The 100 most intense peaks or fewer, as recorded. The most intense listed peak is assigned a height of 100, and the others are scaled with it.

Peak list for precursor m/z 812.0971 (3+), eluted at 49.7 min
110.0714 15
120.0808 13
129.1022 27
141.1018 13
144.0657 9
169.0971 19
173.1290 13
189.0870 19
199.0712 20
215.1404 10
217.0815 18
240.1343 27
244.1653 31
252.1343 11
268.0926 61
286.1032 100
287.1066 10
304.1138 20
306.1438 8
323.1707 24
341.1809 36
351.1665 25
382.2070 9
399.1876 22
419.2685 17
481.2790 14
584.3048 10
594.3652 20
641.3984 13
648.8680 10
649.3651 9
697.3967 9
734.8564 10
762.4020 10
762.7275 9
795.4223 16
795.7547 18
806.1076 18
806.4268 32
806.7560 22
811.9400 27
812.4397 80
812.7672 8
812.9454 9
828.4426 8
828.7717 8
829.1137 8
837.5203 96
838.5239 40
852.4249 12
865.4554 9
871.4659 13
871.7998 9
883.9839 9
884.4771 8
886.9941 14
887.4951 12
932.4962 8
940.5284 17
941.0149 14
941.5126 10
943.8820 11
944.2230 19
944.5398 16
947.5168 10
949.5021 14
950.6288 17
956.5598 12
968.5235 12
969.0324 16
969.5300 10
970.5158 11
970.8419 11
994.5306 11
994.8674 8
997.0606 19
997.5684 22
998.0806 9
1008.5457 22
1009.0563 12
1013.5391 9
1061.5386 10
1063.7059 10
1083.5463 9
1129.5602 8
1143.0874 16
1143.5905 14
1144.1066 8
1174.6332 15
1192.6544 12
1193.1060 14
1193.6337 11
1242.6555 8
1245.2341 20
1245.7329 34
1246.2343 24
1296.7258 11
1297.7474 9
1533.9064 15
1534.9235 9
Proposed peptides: {"QPAAMYAMGILLLEKDDLSGAVK": 0.90}
Molecular formula: C108H180N26O33S2
Monoisotopic mass: 2433.2648 Da
Explained intensity: 13%
Cleavages seen: 5 of 22
From protein: TPR repeat-containing protein (Amuc_0466, B2UNJ2)
Residues: 359-381
Organism: Akkermansia muciniphila
Neutral mass: 2433.269 Da
Residues whose order the peaks leave open: Q1-M5, A7-L12, K15-K23
What each peak is:
- y1-H2O, 129.1022
- b4-NH3, 351.1665
- parent-NH3+++, 806.4268
- parent-NH3+++ isotope, 806.7560
- y17++, 886.9941
- y17++ isotope, 887.4951
- y9, 932.4962
- y18++, 968.5235
- y18++ isotope, 969.0324
- y18++ 2nd isotope, 969.5300
- y10, 1061.5386
- b11-H2O, 1129.5602
- y11, 1174.6332
- b12-H2O, 1242.6555

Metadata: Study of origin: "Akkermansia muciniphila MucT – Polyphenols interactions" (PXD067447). Species of origin: Akkermansia muciniphila ATCC BAA-835. Sample conditions: strain: MucT (ATCC BAA-835); material: cells; medium: basal medium; treatment: vehicle control; time: 12 h. The enzyme used for digestion was trypsin. Acquisition: HCD on Orbitrap Exploris 480.